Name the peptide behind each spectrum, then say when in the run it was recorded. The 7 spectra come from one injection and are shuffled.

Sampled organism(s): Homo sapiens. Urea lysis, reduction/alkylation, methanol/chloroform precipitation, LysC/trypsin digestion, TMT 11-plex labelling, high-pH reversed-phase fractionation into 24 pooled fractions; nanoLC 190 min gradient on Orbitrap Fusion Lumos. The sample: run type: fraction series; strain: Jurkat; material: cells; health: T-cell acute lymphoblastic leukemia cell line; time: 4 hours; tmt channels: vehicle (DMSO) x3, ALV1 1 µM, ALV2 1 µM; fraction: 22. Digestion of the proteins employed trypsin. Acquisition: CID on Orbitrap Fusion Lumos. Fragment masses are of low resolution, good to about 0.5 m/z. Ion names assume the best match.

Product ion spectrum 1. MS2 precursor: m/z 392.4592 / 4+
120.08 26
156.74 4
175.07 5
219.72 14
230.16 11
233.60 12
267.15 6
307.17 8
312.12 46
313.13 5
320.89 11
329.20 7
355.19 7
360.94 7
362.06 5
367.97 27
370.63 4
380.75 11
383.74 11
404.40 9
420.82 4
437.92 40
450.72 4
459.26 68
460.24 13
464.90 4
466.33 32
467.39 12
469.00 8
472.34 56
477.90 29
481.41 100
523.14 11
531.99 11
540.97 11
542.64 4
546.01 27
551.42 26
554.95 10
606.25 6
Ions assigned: 481.41 b(6)++ | 459.26 y(3)+ | 472.34 b(6)-H2O++ | 312.12 y(2)+ | 437.92 b(5)++ | 466.33 b(2)+ | 477.90 y(7)++ | 367.97 y(8)+++ | 546.01 b(7)-H2O++ | 551.42 y(8)++ | 120.08 imm F | 460.24 y(3)+ isotope | 467.39 b(2)+ isotope | 233.60 b(2)++ | 230.16 y(3)++ | 380.75 b(4)++ | 554.95 b(7)++ | 404.40 y(6)++ | 307.17 b(3)++ | 329.20 b(1)+ | 606.25 y(4)+ | 175.07 y(1)+ | 156.74 y(2)++
First choice: [+229.1629]-VHFFNSFFHR
Confidence: 0.99
RT: 112.9 min

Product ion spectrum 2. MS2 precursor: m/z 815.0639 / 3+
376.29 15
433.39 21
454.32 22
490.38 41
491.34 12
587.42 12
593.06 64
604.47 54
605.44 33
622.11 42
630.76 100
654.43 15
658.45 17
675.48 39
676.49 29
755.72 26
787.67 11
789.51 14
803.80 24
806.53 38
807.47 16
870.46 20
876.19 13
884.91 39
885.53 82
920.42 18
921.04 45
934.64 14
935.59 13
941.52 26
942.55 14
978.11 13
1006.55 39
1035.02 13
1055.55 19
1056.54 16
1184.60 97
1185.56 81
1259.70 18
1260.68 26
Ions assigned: 630.76 y(10)++ | 1184.60 b(9)+ | 1185.56 b(9)+ isotope | 593.06 b(9)++ | 604.47 y(4)+ | 490.38 y(3)+ | 675.48 y(5)+ | 884.91 b(14)++ | 806.53 y(6)+ | 755.72 b(12)++ | 941.52 b(7)+ | 433.39 y(2)+ | 870.46 b(6)+ | 1055.55 b(8)+ | 920.42 b(15)++ | 1259.70 y(10)+ | 658.45 y(5)-NH3+ | 1056.54 b(8)+ isotope | 807.47 y(6)+ isotope | 376.29 y(1)+ or a(2)+ | 654.43 b(4)+ | 942.55 b(7)+ isotope | 789.51 y(6)-NH3+ | 934.64 y(7)+ | 876.19 b(14)-H2O++ | 587.42 y(4)-NH3+ | 787.67 y(13)++
First choice: [+229.1629]-SSSYSEANEPDLQMANGGK[+229.1629]
Confidence: 0.99
RT: 68.7 min

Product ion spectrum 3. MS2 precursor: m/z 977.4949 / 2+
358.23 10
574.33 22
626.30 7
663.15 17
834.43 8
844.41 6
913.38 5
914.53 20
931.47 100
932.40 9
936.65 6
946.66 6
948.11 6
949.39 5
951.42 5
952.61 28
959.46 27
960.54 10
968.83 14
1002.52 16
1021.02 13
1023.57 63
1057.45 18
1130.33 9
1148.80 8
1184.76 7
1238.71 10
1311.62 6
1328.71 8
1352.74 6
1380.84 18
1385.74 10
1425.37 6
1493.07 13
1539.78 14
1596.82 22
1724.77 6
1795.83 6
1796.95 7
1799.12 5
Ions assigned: 931.47 y(8)+ | 1023.57 b(9)+ | 952.61 b(8)+ | 574.33 y(5)+ | 1596.82 y(16)+ | 914.53 y(8)-NH3+ | 1380.84 b(12)+ | 1002.52 y(9)+ | 1539.78 y(15)+ | 968.83 parent-H2O++ | 358.23 b(1)+ | 1385.74 y(13)+ | 932.40 y(8)+ isotope | 1328.71 y(12)+ | 834.43 y(7)+ | 626.30 b(5)+ | 1352.74 a(12)+ | 1311.62 y(12)-NH3+ | 913.38 y(8)-H2O+
First choice: [+229.1629]-QGPGGPTQAPPYPGMNR
Confidence: 0.99
RT: 45.9 min

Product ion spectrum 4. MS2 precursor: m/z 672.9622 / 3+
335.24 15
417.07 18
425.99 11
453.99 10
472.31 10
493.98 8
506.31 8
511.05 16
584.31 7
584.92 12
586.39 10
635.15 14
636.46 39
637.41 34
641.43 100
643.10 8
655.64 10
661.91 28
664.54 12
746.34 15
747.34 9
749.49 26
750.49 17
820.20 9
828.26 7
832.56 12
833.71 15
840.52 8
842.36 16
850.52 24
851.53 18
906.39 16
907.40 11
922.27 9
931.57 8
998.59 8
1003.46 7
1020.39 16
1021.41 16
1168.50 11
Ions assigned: 636.46 b(8)++ or b(3)+ | 749.49 b(4)+ | 850.52 b(5)+ | 1020.39 y(7)+ | 511.05 y(7)++ | 842.36 b(11)++ | 906.39 y(6)+ | 746.34 y(5)+ | 335.24 y(2)+ | 635.15 y(9)++ | 832.56 b(5)-H2O+ | 425.99 b(5)++ | 907.40 y(6)+ isotope | 586.39 y(4)+ | 472.31 y(3)+ | 453.99 y(6)++ | 747.34 y(5)+ isotope | 922.27 b(12)++ | 584.31 y(8)++ | 1003.46 y(7)-NH3+
First choice: [+229.1629]-YENITFNC[+57.0215]C[+57.0215]NHC[+57.0215]R
Confidence: 0.99
RT: 39.5 min

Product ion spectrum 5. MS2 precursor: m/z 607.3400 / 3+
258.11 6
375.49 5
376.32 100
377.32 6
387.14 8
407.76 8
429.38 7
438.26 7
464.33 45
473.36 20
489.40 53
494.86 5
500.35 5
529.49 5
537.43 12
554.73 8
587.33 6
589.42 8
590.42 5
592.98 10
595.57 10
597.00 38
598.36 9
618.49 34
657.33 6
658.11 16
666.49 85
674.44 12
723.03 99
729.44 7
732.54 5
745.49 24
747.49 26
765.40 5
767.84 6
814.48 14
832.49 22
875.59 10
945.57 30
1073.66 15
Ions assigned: 376.32 y(1)+ | 723.03 b(11)++ | 666.49 b(10)++ | 489.40 y(2)+ | 464.33 b(7)-H2O++ | 618.49 y(3)+ | 945.57 b(7)+ | 747.49 y(4)+ | 745.49 b(5)+ | 832.49 b(6)+ | 473.36 b(7)++ | 1073.66 b(8)+ | 814.48 b(6)-H2O+ | 674.44 b(4)+ | 537.43 b(8)++ | 592.98 b(9)-H2O++ | 875.59 y(5)+ | 407.76 b(6)-H2O++ | 438.26 y(5)++ | 377.32 y(1)+ isotope | 494.86 y(6)++ | 529.49 y(7)-H2O++
First choice: [+229.1629]-DTDIASLQEELK[+229.1629]
Confidence: 0.99
RT: 125.5 min

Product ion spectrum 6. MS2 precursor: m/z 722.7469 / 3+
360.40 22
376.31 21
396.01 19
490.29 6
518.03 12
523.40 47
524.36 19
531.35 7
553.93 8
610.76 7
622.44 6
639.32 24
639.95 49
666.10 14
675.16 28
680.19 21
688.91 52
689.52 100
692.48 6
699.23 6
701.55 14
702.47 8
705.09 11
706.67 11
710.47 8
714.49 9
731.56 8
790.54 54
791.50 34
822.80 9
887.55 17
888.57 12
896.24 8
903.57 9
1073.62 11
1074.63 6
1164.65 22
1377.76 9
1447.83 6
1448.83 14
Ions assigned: 790.54 y(5)+ | 688.91 b(12)++ | 523.40 y(2)+ | 791.50 y(5)+ isotope | 639.32 b(11)++ | 360.40 y(4)++ | 376.31 y(1)+ | 680.19 b(12)-H2O++ | 396.01 y(5)++ | 524.36 y(2)+ isotope | 887.55 b(7)+ | 701.55 y(4)-H2O+ | 888.57 b(7)+ isotope | 518.03 b(8)++ | 822.80 b(15)++ | 896.24 b(16)++ | 731.56 b(5)+ | 610.76 b(10)++ | 622.44 y(3)+ | 1447.83 b(13)+
First choice: [+229.1629]-TVTSLGVM[+15.9949]ADGVAPVFK[+229.1629]
Confidence: 0.99
RT: 163.2 min

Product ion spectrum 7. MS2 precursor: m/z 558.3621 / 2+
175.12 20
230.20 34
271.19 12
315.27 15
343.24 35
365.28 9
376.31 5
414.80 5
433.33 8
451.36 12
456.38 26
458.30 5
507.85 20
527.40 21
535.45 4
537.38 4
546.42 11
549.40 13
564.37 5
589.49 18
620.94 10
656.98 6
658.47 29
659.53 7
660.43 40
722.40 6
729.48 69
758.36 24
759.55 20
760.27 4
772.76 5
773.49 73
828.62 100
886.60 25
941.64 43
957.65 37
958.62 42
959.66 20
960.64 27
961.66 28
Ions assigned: 828.62 b(6)+ | 773.49 y(7)+ | 729.48 b(5)+ | 941.64 b(7)+ | 660.43 y(6)+ | 343.24 b(1)+ | 658.47 b(4)+ | 456.38 b(2)+ | 527.40 b(3)+ | 175.12 y(1)+ | 589.49 y(5)+ | 315.27 a(1)+ | 549.40 parent-H2O++ | 271.19 y(2)-NH3+ | 659.53 b(4)+ isotope | 458.30 y(4)+
First choice: [+229.1629]-LLAMAVIR
Confidence: 0.99
RT: 154.9 min